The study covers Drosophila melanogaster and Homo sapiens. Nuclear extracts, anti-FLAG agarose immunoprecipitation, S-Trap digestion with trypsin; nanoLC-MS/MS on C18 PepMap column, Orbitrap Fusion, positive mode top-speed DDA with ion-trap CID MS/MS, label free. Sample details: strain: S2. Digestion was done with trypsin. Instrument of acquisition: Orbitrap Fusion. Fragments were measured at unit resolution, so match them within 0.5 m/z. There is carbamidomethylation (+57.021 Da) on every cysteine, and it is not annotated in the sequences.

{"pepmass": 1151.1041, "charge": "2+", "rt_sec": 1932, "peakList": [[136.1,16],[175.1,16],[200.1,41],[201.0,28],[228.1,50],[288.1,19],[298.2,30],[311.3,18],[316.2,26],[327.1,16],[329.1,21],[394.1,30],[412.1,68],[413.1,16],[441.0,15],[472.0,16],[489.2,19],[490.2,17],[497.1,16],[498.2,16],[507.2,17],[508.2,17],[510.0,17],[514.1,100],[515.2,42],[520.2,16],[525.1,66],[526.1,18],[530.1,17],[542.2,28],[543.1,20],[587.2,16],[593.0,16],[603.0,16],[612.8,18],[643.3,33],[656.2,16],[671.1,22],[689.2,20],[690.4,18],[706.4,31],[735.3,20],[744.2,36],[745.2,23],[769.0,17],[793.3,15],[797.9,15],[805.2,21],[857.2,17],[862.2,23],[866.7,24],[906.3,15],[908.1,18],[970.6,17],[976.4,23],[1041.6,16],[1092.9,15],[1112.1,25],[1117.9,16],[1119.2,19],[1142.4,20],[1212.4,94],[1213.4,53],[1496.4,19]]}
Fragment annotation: [(175.1, "y1"), (288.1, "y2"), (514.1, "y4"), (643.3, "y5"), (744.2, "y6"), (857.2, "y7"), (1212.4, "y10"), (228.1, "b2"), (329.1, "b3"), (543.1, "b5"), (706.4, "b6"), (805.2, "b7"), (862.2, "b8"), (976.4, "b9"), (497.1, "y4-17"), (412.1, "b4-18"), (525.1, "b5-18"), (689.2, "b6-17"), (200.1, "a2"), (515.2, "y4 iso1"), (745.2, "y6 iso1"), (1213.4, "y10 iso1")]
Matches:
- NITTLYVGNLPEEITEPELR | confident
Mods: none; Theoretical neutral mass: 2300.1900 Da; Mass error: +1.6 ppm; Matched intensity: 52%; Backbone bonds with an ion: 14 of 19; Protein's organism: Drosophila melanogaster; Neutral mass: 2300.194 Da